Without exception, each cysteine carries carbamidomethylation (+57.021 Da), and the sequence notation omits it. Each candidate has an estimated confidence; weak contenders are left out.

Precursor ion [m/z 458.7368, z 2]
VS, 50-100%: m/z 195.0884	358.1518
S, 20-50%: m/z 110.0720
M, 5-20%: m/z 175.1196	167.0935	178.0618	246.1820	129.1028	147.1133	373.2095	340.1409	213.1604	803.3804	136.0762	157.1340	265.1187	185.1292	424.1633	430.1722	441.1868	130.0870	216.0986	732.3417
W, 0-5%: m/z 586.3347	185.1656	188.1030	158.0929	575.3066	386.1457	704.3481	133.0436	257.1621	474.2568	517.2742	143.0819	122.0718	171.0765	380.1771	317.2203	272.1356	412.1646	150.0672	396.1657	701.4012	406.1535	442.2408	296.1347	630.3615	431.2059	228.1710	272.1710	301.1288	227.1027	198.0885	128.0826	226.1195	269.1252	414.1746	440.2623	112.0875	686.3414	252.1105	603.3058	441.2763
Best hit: IAEETPEK, fairly high, 90%
PTMs: none
Chemical formula: C39H65N9O16
Matched intensity: 17%
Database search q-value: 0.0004
Observed mass: 915.459 Da
Order taken from the database: P6-E7
Ion assignments: y1-H2O (129.1028) | y1 (147.1133) | y3 (373.2095) | y7 (803.3804) | a2 (157.1340) | b2 (185.1292) | y1-NH3 (130.0870) | y6 (732.3417) | y4 (474.2568) | y5 (603.3058)

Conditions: Digestion protease: trypsin. Data were collected with HCD fragmentation on Q Exactive HF-X.